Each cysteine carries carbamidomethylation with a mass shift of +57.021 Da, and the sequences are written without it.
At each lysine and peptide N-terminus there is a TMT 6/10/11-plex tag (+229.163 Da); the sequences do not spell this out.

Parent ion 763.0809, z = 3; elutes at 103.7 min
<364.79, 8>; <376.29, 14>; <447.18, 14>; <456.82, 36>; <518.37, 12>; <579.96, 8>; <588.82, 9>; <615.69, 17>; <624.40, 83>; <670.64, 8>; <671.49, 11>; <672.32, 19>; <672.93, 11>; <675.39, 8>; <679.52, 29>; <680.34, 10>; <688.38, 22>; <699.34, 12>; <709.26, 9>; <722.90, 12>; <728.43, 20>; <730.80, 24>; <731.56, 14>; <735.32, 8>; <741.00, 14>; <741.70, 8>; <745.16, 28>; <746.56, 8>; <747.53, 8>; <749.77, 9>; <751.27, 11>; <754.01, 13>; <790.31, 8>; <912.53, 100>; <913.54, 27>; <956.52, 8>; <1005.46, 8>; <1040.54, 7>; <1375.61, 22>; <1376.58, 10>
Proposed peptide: LSSSADTNGNAQPSPLAAK [0.99]
Modified residues: only the fixed ones
Theoretical neutral mass: 2286.2221 Da
Precursor error: -0.6 ppm
Matched intensity: 67%
Backbone bonds with an ion: 11 of 18
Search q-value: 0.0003
Protein's organism: Mus musculus
Order not shown by the fragments: L1-A5, G9-N10, P13-S14, P15-L16
Labelled peaks: 912.53 is y7, 624.40 is b11 2+, 456.82 is y7 2+, 679.52 is b12-H2O 2+, 913.54 is y7 isotope, 1375.61 is b12, 688.38 is b12 2+, 728.43 is y5, 447.18 is y2, 376.29 is y1, 699.34 is y12 2+, 518.37 is y3, 1376.58 is b12 isotope, 588.82 is b10 2+, 749.77 is y13 2+, 1005.46 is b8, 790.31 is b6, 364.79 is y5 2+, 956.52 is b18 2+, 675.39 is b5, 579.96 is b10-H2O 2+, 1040.54 is y8

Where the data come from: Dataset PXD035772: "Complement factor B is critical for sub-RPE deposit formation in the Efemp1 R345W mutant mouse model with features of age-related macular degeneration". Material from Mus musculus was analysed. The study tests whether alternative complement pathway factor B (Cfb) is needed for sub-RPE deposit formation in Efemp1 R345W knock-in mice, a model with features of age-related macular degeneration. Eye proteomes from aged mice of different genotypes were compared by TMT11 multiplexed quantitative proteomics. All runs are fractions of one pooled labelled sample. The proteins had been digested by trypsin. Fragment spectra were generated by CID and measured on Orbitrap Fusion Lumos. Low-resolution MS/MS; allow 0.5 m/z on fragment masses.